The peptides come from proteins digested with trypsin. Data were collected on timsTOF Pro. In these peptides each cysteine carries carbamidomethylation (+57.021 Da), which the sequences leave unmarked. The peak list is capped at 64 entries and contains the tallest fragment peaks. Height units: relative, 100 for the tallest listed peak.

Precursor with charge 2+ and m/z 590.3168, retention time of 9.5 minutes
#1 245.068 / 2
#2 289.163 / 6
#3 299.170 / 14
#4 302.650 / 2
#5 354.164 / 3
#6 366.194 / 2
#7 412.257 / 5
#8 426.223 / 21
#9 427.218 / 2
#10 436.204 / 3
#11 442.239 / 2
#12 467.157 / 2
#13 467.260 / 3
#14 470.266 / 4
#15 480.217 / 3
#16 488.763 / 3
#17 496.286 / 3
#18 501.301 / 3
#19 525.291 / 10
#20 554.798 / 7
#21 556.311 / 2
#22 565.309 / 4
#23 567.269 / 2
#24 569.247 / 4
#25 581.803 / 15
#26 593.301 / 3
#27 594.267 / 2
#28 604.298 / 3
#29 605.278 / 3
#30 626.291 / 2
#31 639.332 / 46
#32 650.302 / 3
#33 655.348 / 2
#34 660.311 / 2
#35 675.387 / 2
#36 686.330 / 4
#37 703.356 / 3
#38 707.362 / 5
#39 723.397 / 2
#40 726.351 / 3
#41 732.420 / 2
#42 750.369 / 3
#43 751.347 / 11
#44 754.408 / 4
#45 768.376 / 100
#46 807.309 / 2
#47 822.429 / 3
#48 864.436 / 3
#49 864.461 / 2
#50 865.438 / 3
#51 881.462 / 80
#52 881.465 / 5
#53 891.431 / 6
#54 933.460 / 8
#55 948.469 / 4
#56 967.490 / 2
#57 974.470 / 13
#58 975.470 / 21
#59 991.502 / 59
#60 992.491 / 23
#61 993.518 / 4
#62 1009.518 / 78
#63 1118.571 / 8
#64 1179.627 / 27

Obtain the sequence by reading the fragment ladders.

From precursor m/z 590.3168 and charge 2+, the neutral mass comes to 1178.619 Da.

y ladder as read from the C-terminus, with water plus a proton (19.018) as the base:
y2 289.163: +270.145 = maybe N + R; order not shown
y3 426.223: +137.060 = H
y4 525.291: +99.068 = V
y5 639.332: +114.041 = N
y6 768.376: +129.044 = E
y7 881.462: +113.086 = L/I
y8 1009.518: +128.056 = Q
Last y ion to MH+: 170.11 = maybe A + V, or G + L/I; order not shown

Beginning at a proton (1.007), read the b ions from the N-terminus:
b? 299.170: +298.163 = a gap (residues unknown)
b? 412.257: +113.087 = L/I
b? 655.348: +243.091 = maybe D + Q, or E + N, or G + W; order not shown
b? 754.408: +99.060 = V
What is left from the last b ion to MH+ less water: 407.21 = a gap (residues unknown)

Partial sequence: [170.11 Da]QLENVH[270.145 Da]. Leu and Ile weigh the same, so both are written L.

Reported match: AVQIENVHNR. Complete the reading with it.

170.11 = AV (calculated 170.106)
270.145 = NR (calculated 270.144)
Calculated mass 1178.616 Da; observed 1178.619 Da.

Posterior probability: 99%
Peak identities: y2 +NR at 289.16; y3 +H at 426.22; y4 +V at 525.29; y5 +N at 639.33; y6 +E at 768.38; y7 +I at 881.46; y8 +Q at 1009.52; y9^2 +V at 554.80; b3 +AVQ at 299.17; b4 +I at 412.26; b6 +EN at 655.35; b7 +V at 754.41; y6-H2O at 750.37; y6-NH3 at 751.35; y7-NH3 at 864.44; y8-H2O at 991.50; y8-NH3 at 992.49; parent-NH3^2 at 581.80; parent at 1179.63; internal VQIE at 470.27